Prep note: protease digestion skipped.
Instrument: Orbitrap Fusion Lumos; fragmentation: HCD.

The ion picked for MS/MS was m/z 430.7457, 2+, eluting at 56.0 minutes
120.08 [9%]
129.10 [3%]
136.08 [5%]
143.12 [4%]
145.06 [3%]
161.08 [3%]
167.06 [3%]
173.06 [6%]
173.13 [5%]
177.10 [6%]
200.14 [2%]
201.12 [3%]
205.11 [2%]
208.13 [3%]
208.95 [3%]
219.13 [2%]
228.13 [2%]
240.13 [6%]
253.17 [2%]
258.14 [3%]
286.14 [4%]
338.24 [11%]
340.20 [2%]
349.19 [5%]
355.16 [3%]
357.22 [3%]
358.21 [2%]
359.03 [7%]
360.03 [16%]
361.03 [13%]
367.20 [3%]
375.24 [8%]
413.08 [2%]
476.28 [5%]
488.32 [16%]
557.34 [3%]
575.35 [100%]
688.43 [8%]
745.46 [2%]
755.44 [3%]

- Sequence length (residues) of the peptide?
  Length: 8 residues.

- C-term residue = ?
  The residue is valine (V).

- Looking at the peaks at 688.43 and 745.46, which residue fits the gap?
  The distance between the peaks is 57.03, which fits the residue mass of glycine (G), 57.02.

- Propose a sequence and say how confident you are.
  DGLSLRTV
ID confidence: 99%
Could also be: none

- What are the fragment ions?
  145.06 = a2 | 173.06 = b2 | 201.12 = y2-18 | 219.13 = y2 | 258.14 = a3 | 286.14 = b3 | 355.16 = b4-18 | 357.22 = y3-18 | 358.21 = y3-17 | 375.24 = y3 | 488.32 = y4 | 557.34 = y5-18 | 575.35 = y5 | 688.43 = y6 | 745.46 = y7

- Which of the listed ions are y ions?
  y2, y3, y4, y5, y6 and y7.